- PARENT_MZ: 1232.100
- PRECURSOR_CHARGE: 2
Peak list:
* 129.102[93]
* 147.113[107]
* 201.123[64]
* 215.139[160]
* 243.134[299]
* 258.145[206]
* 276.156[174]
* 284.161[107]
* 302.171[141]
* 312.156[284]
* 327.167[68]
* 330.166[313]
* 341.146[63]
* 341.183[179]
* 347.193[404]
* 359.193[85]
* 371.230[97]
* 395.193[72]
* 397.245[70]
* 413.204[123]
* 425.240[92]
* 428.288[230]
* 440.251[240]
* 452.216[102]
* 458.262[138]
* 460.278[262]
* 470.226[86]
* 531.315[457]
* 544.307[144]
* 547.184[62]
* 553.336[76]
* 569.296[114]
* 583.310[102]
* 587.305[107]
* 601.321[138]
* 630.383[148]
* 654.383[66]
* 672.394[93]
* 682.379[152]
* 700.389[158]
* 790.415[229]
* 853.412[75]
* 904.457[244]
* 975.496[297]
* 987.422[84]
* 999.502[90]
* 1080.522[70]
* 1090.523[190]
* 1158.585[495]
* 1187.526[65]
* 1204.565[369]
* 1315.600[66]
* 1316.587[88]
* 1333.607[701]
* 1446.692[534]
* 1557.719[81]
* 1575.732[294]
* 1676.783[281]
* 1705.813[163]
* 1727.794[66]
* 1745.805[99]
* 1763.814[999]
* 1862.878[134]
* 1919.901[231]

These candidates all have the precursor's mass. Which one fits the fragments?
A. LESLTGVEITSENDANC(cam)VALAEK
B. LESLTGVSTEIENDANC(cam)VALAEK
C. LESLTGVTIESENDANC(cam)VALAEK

Candidate B, LESLTGVSTEIENDANC(cam)VALAEK. Matched b and y ion counts: 20 for A, 22 for B and 20 for C.

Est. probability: 0.99
Ion assignments: 129.102 [y1-H2O+], 147.113 [y1+], 201.123 [internal SL], 215.139 [a2+], 243.134 [b2+], 258.145 [y2-H2O+], 276.156 [y2+], 302.171 [a3+], 312.156 [b3-H2O+], 330.166 [b3+], 347.193 [y3+], 359.193 [internal SLTG], 371.230 [internal LTGV], 425.240 [b4-H2O+], 460.278 [y4+], 531.315 [y5+], 583.310 [b6-H2O+], 601.321 [b6+], 630.383 [y6+], 672.394 [a7+], 682.379 [b7-H2O+], 700.389 [b7+], 790.415 [y7+], 904.457 [y8+], 975.496 [y9+], 999.502 [b10-H2O+], 1090.523 [y10+], 1204.565 [y11+], 1315.600 [y12-H2O+], 1316.587 [y12-NH3+], 1333.607 [y12+], 1446.692 [y13+], 1557.719 [y14-H2O+], 1575.732 [y14+], 1676.783 [y15+], 1745.805 [y16-H2O+], 1763.814 [y16+], 1862.878 [y17+], 1919.901 [y18+]